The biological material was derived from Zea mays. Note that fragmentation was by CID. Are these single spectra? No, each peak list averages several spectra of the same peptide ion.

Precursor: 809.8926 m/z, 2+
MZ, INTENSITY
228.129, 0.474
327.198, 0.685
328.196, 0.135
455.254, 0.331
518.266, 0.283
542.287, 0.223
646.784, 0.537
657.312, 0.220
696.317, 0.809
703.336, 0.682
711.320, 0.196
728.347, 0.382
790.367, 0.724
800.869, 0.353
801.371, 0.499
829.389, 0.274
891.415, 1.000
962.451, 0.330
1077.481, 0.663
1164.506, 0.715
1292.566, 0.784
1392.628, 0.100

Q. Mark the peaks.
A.
ion	m/z
y6+	518.266
y9+	703.336
y10+	790.367
y11+	891.415
y12+	962.451
y13+	1077.481
y14+	1164.506
y15+	1292.566
y15++	646.784
y16++	696.317
b2+	228.129
b3+	327.198
b4+	455.254
b5+	542.287
b6+	657.312
b7+	728.347
b8+	829.389
b7-NH3+	711.320
precursor-H2O++	800.869
precursor-NH3++	801.371
b3+ M+1	328.196

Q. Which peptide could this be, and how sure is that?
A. {"NLVQSN(+0.98)ATSGGAASGGAR": 0.99}

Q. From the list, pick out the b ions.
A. b2, b3, b4, b5, b6, b7 and b8.

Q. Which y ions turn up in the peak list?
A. y6, y9, y10, y11, y12, y13, y14, y15 and y16.